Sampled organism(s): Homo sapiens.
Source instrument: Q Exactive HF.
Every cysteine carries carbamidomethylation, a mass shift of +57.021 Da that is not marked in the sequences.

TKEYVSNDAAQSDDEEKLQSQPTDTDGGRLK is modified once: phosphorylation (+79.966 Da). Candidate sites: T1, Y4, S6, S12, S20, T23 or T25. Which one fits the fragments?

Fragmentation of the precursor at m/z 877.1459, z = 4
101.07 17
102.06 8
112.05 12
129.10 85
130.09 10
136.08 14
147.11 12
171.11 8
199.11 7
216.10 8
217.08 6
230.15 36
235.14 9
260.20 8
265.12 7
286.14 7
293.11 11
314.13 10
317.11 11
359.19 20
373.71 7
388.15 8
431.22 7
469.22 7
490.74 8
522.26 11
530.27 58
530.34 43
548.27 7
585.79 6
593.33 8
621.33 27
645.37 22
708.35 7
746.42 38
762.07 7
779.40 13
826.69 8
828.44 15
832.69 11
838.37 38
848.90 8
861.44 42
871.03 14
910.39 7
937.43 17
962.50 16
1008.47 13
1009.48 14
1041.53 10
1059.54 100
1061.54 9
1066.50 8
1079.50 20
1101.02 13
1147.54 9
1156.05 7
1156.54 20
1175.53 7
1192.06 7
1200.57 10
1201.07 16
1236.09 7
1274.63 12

The site of modification is S12; the peptide is TKEYVSNDAAQS[Phospho]DDEEKLQSQPTDTDGGRLK. Ion evidence (b8 at 937.43, b9 at 1008.47 and b10 at 1079.50) fits S12, not S6. Placement on S12 fits b5 at 621.33, b8 at 937.43 and b10 at 1079.50; placement on Y4 does not. What is seen for y19²⁺ at 1066.50 and y12 at 1274.63 fits S12 and does not fit S20.

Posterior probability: 0.95
Competing matches: TKEYVSNDAAQSDDEEKLQS[Phospho]QPTDTDGGRLK - 0.05
Annotated peaks, taking the likeliest candidate:
101.07 → Q immonium
102.06 → E immonium
129.10 → y1-H2O
130.09 → y1-NH3
136.08 → Y immonium
147.11 → y1
171.11 → int PT-CO
199.11 → int PT
216.10 → int QS
217.08 → int TD
230.15 → b2
260.20 → y2
265.12 → int EY-CO
293.11 → int EY
314.13 → int PTD
317.11 → int SND
359.19 → b3
373.71 → y7²⁺
388.15 → int SNDA
431.22 → y8²⁺
469.22 → b8²⁺
522.26 → b4
530.27 → y10²⁺
530.34 → y5
585.79 → y11-NH3²⁺
593.33 → a5
621.33 → b5
645.37 → y6
708.35 → b6
746.42 → y7
861.44 → y8
937.43 → b8
962.50 → y9
1008.47 → b9
1009.48 → b9 iso1
1041.53 → y10-H2O
1059.54 → y10
1066.50 → y19²⁺
1079.50 → b10
1101.02 → y20-H3PO4²⁺
1200.57 → y22-H3PO4²⁺
1201.07 → y22-H3PO4²⁺ iso1
1236.09 → y23-H3PO4²⁺
1274.63 → y12